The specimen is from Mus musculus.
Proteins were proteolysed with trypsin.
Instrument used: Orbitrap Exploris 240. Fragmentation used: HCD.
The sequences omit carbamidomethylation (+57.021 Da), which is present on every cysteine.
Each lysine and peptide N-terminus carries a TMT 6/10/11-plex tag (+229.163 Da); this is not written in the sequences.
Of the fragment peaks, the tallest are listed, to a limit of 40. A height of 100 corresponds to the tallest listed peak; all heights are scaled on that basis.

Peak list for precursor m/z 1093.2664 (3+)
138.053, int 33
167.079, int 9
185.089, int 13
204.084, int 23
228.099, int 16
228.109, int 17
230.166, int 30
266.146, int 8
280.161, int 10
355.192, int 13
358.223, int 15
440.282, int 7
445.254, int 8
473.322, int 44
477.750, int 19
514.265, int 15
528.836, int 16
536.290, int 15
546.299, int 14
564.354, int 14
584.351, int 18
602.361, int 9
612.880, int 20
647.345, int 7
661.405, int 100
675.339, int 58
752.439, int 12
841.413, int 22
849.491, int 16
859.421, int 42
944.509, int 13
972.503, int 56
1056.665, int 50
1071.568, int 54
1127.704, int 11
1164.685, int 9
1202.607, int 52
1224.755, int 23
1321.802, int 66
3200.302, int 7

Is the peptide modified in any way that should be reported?
None.

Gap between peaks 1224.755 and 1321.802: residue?
The spacing of 97.047 matches proline (P), whose residue mass is 97.053.

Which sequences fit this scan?
  QSTEPSIVMPSIGLSAEPPAPKEPK: almost certain, 99%

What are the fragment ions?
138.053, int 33 ?
167.079, int 9 internal PS-H2O
185.089, int 13 internal PS
204.084, int 23 ?
228.099, int 16 ?
228.109, int 17 ?
230.166, int 30 whole tag
266.146, int 8 internal PPA
280.161, int 10 ?
355.192, int 13 internal PSIG
358.223, int 15 b1
440.282, int 7 ?
445.254, int 8 b2
473.322, int 44 y2
477.750, int 19 ?
514.265, int 15 ?
528.836, int 16 y5++
536.290, int 15 ?
546.299, int 14 b3
564.354, int 14 y6++
584.351, int 18 y3-H2O
602.361, int 9 y3
612.880, int 20 y7++
647.345, int 7 a4
661.405, int 100 y8++
675.339, int 58 b4
752.439, int 12 y10-H2O++
841.413, int 22 b6-H2O
849.491, int 16 internal PPAPKE
859.421, int 42 b6
944.509, int 13 a7
972.503, int 56 b7
1056.665, int 50 y5
1071.568, int 54 b8
1127.704, int 11 y6
1164.685, int 9 ?
1202.607, int 52 b9
1224.755, int 23 y7
1321.802, int 66 y8
3200.302, int 7 ?

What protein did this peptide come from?
Microtubule-associated protein 2 (Map2, P20357), residues 237 to 261.

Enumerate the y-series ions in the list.
y2, y3, y5, y6, y7 and y8.

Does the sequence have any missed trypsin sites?
n = 1; after K22.